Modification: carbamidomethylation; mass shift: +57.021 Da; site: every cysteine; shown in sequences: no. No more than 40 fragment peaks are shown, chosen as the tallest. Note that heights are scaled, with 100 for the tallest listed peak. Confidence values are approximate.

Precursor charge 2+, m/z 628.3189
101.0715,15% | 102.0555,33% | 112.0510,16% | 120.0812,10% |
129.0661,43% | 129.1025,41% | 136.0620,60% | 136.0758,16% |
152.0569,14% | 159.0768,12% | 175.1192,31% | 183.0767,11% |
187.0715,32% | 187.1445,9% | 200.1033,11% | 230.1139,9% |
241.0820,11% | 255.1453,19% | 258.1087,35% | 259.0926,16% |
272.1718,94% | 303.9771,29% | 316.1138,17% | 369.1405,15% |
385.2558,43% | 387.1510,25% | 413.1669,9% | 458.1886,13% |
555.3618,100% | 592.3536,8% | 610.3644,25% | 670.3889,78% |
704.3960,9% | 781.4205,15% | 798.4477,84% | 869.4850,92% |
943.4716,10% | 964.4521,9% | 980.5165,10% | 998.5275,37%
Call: AGEEAQDGLLPR - confident, 99%
Modified residues: none
Elemental formula: C52H86N16O20
Calculated monoisotopic mass: 1254.6204 Da
Error: +2.2 ppm
Share of listed intensity explained: 76%
Bond coverage: 9 of 11
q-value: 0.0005
Taxon: Mus musculus
Peak assignments: y5 555.3618, y2 272.1718, y8 869.4850, y7 798.4477, y6 670.3889, y3 385.2558, b2 129.0661, y9 998.5275, b3 258.1087, immonium E 102.0555, internal-GE 187.0715, y1 175.1192, b4 387.1510, y2-NH3 255.1453, internal-GEE 316.1138, internal-EE 259.0926, a2 101.0715, y7-NH3 781.4205, b4-H2O 369.1405, b5 458.1886, internal-GE-CO 159.0768, internal-EE-H2O 241.0820, internal-AQ 200.1033, y9-H2O 980.5165, a3 230.1139

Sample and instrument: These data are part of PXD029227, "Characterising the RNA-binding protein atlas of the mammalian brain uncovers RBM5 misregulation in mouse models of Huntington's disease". This sample is of Mus musculus origin. The sample: material: brain hemisphere dissociated cells; genotype: wild type (R6/2 littermate); treatment: UV cross-linked (254 nm); extract: oligo(dT) pull-down of RNA-bound peptides; method: Q Exactive HF, C18 nanoLC, DDA. The peptides result from digestion with trypsin. Ions fragmented via HCD.